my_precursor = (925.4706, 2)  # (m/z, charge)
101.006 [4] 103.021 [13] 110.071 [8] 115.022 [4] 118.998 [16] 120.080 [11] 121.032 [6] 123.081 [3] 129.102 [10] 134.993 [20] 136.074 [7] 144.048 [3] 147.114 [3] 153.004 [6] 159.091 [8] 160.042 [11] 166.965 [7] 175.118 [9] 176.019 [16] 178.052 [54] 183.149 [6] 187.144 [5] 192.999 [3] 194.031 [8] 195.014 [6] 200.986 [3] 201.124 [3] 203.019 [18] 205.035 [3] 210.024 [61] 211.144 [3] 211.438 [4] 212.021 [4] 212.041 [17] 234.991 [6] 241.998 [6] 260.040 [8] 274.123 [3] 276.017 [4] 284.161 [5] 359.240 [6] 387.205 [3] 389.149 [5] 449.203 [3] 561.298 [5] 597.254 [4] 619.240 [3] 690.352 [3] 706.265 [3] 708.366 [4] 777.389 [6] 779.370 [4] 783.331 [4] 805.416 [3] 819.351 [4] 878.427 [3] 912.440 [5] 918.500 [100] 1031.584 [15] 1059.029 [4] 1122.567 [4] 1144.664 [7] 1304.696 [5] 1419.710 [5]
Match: LSTEDC[+57.0215]LIPLFSDALR (high, 99%)
Theoretical neutral mass: 1848.9292 Da | Matched intensity: 32% | Bonds covered: 10 of 15 | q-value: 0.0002 | Species: Mus musculus | Observed mass: 1848.927 Da | Order not shown by the fragments: L1-S2, T3-E4, P9-L10, S12-D13, A14-L15
Ion assignments:
y(1): 175.118
y(3): 359.240
y(5): 561.298
y(6): 708.366
y(8): 918.500
y(9): 1031.584
y(10): 1144.664
y(11): 1304.696
y(12): 1419.710
b(2): 201.124
b(6): 706.265
b(7): 819.351
y(6)-H2O: 690.352
b(3)-H2O: 284.161
C[+57.0215]LI internal: 387.205
DC[+57.0215]L internal: 389.149
imm. F: 120.080

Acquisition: The biological material was derived from Mus musculus. Recorded for this sample: strain: C57BL/6; material: testis lysate; treatment: anti-TSSK2 immunoprecipitation; extract: co-immunoprecipitation on Protein G beads. The enzyme used for digestion was trypsin. Fragment spectra were generated by HCD and measured on Q Exactive HF.